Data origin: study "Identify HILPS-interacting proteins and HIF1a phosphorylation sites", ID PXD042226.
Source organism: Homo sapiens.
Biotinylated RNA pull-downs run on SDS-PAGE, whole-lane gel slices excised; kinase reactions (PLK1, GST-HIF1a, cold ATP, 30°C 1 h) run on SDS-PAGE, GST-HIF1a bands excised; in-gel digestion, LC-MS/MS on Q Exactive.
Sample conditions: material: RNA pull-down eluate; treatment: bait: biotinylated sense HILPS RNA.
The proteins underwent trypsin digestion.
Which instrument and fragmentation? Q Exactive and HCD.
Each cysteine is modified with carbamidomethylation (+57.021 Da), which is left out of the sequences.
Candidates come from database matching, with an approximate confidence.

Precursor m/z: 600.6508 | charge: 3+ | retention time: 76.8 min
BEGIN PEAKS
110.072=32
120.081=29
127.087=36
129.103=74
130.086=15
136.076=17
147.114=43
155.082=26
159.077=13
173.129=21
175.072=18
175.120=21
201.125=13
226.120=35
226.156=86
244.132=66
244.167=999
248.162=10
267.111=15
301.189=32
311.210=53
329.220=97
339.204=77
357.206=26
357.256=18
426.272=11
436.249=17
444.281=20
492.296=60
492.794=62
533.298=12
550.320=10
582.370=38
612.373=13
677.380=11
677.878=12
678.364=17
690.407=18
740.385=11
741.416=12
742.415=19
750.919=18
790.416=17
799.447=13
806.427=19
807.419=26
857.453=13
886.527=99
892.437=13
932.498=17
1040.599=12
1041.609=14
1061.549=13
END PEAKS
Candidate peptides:
  DSPFLAEHKYPTLPGK, 0.90
Chemical formula: C84H126N20O24 | Bond coverage: 7 of 15 | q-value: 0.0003 | From protein: Liprin-beta-2 (PPFIBP2, Q8ND30) | Location: 413-428
Peak annotations:
- Imm-H, 110.072
- Imm-F, 120.081
- y1-18, 129.103
- y1-17, 130.086
- Imm-Y, 136.076
- y1, 147.114
- a2, 175.072
- y3, 301.189
- y14^3, 533.298
- y6, 612.373
- y12^2, 677.380
- y12^2+i, 677.878
- y13-17^2, 742.415
- y13^2, 750.919
- y14^2, 799.447
- y9, 1040.599
- y9+i, 1041.609